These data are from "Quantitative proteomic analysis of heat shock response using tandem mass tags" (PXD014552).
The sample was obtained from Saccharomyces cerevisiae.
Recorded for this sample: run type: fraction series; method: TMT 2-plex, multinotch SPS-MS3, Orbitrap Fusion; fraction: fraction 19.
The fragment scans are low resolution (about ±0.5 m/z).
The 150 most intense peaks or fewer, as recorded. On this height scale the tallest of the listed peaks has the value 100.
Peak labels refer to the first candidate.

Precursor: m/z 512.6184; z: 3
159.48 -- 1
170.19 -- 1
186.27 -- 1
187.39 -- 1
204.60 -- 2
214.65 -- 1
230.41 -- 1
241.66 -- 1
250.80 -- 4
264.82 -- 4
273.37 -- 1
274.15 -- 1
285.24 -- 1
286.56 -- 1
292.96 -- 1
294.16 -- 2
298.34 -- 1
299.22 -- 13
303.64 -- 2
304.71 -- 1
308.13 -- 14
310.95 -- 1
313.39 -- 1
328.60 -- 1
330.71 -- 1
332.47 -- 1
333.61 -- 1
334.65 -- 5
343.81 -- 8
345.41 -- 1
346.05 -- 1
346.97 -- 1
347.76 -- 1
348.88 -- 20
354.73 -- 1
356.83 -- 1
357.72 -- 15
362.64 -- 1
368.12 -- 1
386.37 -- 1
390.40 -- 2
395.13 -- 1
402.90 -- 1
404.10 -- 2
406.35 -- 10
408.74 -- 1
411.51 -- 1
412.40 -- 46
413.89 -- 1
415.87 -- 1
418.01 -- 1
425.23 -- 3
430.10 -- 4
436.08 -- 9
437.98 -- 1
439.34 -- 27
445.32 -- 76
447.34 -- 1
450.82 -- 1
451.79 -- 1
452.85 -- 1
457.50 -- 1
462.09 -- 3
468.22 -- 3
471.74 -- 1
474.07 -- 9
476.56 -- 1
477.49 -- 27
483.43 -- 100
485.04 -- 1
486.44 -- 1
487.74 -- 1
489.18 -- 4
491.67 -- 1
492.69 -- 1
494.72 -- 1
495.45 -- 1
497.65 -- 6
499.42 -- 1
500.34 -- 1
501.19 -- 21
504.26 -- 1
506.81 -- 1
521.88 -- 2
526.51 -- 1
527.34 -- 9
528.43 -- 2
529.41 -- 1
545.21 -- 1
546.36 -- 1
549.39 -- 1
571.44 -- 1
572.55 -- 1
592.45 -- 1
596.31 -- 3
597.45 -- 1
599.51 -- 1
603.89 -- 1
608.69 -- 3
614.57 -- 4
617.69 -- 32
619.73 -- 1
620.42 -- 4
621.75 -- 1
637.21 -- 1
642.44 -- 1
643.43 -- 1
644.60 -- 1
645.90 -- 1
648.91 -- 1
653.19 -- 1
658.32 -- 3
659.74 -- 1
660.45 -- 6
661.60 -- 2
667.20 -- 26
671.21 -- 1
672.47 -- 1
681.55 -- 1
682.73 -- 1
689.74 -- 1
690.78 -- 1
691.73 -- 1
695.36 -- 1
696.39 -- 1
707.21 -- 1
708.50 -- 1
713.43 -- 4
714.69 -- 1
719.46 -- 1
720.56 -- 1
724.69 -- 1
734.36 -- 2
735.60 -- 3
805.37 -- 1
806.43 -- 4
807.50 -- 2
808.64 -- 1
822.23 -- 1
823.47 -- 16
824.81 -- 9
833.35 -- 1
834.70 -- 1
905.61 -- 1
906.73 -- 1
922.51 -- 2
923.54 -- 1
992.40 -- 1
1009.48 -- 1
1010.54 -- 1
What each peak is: 660.45 y4, 823.47 y5 +Y, 412.40 y5(2+), 462.09 y6(2+) +V, 527.34 b2 +[TMT6plex]-C[Carbamidomethyl]H, 308.13 b3(2+) +S, 713.43 b4 +V, 617.69 b6(2+) +YK[TMT6plex], 667.20 b7(2+) +V, 445.32 b7(3+), 483.43 b8(3+) +N, 596.31 b3-H2O, 528.43 b2+i, 597.45 b3-H2O+i, 661.60 y4+i
Suggested sequence: [TMT6plex]-C[Carbamidomethyl]HSVYK[TMT6plex]VNA
Certainty: very high
PTMs: a TMT 6/10/11-plex tag on the N-terminus, carbamidomethylation on C1 and a TMT 6/10/11-plex tag on K6
Chemical formula: C62[13C]8H112N16[15N]2O18S
Theoretical neutral mass: 1534.8332 Da
Precursor error: +0.1 ppm
Explained intensity: 54%
Cleavages seen: 7 of 8
Measured neutral mass: 1534.833 Da
Stretches of unproven order: C1-H2